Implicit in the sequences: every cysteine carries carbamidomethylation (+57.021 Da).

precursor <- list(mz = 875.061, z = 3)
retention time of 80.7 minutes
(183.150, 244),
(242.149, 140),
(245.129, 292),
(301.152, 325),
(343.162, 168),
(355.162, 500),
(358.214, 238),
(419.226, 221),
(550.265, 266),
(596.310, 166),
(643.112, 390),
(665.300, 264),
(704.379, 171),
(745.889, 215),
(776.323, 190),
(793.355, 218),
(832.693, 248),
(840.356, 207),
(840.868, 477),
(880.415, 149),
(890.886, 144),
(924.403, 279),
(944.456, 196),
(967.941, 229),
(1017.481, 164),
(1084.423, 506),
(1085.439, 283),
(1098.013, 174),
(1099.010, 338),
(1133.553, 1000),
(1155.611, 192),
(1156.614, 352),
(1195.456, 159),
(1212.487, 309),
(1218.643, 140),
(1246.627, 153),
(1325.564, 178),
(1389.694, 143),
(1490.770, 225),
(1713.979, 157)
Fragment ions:
419.226 y4
550.265 y5
665.300 y6
793.355 y7
924.403 y8
1084.423 y9
1212.487 y10
1325.564 y11
840.356 y14++
890.886 y15++
301.152 b3
944.456 b8
776.323 y7-NH3
1195.456 y10-NH3
343.162 internal NLD
355.162 internal PEQ
596.310 internal PEQIQ
Candidates:
1. SVNLDQWTPEQIQCMQDMGNTK: near certain, 99%
Mods: only the fixed ones
Explained intensity: 41%
Bonds covered: 11 of 21
Protein match: Stromal membrane-associated protein 1 (Smap1, Q91VZ6)
Position in protein: 72-93
Order not shown by the fragments: S1-N3, L4-W7, P9-Q11, G19-K22

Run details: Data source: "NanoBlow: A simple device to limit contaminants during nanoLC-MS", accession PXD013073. In terms of species, the sample is from Mus musculus. Conditions of this sample: material: brain tryptic digest; dose: 100 ng peptide injected. Protease for the digest: trypsin. Instrument: Q Exactive, HCD.